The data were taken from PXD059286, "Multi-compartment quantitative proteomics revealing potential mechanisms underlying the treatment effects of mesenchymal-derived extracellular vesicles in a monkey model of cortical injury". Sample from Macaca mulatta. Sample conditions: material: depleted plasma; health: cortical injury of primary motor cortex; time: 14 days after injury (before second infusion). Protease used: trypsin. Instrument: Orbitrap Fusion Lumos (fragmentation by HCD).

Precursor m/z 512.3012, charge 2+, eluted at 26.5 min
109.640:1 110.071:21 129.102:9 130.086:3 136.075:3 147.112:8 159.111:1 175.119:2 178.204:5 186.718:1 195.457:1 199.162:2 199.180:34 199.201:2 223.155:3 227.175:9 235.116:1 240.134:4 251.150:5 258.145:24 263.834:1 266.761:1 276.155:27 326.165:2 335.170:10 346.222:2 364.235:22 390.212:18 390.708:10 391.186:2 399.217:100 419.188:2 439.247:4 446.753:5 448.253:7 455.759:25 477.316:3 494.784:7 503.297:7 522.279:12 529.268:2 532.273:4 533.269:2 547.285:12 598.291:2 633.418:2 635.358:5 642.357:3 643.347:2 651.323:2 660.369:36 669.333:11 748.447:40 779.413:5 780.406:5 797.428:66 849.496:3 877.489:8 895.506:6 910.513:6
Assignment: LLHIRDEK
Confidence: 0.99
Molecular formula: C45H78N14O13; Calculated monoisotopic mass: 1022.5873 Da; Precursor mass error: +0.6 ppm; Bond coverage: 7 of 7; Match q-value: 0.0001; Neutral mass: 1022.588 Da; Residues the ladder does not order: none
Peak annotations: 399.22 = y6++; 797.43 = y6; 748.45 = b6; 660.37 = y5; 199.18 = a2; 276.16 = y2; 455.76 = y7++; 258.15 = y2-H2O; 364.24 = b3; 110.07 = imm. H; 390.21 = y6-H2O++; 547.29 = y4; 522.28 = internal-HIRD; 390.71 = y6-NH3++; 129.10 = y1-H2O; 227.18 = b2; 147.11 = y1; 877.49 = b7; 503.30 = precursor-H2O++; 910.51 = y7; 251.15 = internal-LH; 446.75 = y7-H2O++; 779.41 = y6-H2O; 780.41 = y6-NH3; 439.25 = b7++; 130.09 = y1-NH3; 849.50 = a7; 223.16 = internal-LH-CO; 642.36 = y5-H2O; 477.32 = b4; 633.42 = b5; 391.19 = y3; 346.22 = b3-H2O; 643.35 = y5-NH3; 529.27 = y4-H2O